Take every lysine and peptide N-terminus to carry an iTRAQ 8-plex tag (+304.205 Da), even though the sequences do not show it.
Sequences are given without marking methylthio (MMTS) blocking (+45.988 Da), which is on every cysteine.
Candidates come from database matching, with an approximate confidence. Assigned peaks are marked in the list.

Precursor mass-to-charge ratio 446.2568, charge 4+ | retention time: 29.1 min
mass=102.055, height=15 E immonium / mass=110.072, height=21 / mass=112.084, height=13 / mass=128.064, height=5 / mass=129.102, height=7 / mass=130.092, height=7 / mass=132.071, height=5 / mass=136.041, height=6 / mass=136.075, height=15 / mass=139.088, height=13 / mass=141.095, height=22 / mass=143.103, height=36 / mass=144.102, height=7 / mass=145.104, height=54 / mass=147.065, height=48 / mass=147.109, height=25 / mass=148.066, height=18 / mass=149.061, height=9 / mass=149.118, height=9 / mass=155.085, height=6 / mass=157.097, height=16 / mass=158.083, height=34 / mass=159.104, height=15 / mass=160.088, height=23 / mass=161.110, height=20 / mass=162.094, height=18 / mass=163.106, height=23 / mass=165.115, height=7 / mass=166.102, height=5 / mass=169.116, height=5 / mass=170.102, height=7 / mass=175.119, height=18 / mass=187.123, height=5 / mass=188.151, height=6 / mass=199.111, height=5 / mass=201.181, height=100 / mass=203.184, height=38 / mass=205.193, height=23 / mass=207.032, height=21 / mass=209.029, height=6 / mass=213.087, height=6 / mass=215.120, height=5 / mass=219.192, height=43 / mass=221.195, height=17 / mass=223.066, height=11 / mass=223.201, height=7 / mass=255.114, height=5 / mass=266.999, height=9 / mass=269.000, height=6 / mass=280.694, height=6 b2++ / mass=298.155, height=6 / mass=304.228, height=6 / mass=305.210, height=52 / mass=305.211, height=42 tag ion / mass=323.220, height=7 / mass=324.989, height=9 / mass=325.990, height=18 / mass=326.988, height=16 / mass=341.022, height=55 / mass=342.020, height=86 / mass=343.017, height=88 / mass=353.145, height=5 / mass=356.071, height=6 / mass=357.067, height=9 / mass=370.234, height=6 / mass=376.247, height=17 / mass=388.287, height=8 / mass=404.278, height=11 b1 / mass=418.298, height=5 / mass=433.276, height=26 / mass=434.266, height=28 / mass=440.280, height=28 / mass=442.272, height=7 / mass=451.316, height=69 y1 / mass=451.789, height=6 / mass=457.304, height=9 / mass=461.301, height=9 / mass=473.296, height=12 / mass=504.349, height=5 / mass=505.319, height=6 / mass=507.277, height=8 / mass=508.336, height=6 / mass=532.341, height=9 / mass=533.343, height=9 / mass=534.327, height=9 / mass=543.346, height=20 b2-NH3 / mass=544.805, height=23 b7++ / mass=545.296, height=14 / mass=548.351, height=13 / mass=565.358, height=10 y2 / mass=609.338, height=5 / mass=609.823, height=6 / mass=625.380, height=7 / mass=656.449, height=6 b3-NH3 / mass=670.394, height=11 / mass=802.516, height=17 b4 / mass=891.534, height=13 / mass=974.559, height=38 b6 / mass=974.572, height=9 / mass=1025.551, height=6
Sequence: VRIEGDNENK
Conf.: 90%
Other possibilities: none
Modified residues: only the fixed ones
From protein: RNA-binding protein FXR1 (FXR1, P51114)
Residues: 316-325
Protein's organism: Homo sapiens
Neutral mass: 1780.998 Da
Order not shown by the fragments: I3-E4, G5-D6

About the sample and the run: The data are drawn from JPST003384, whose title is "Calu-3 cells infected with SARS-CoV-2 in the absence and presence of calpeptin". The sample comes from Homo sapiens. Sample conditions: strain: Calu-3; material: cells. The digestion used trypsin. Instrument | TripleTOF 5600.